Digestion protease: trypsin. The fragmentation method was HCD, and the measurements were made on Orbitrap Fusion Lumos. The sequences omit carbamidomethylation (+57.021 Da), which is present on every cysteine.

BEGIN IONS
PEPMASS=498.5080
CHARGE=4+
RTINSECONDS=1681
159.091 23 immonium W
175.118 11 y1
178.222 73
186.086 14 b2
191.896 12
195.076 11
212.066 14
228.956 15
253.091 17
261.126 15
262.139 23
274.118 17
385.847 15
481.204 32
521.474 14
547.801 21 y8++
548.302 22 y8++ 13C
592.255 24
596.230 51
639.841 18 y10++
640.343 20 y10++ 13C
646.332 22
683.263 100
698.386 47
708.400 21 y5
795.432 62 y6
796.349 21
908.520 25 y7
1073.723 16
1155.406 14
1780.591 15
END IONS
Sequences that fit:
1) ANNNGKNPSWLSYEKLR, probability 90%
Monoisotopic mass: 1990.0021 Da
Precursor mass error: +0.4 ppm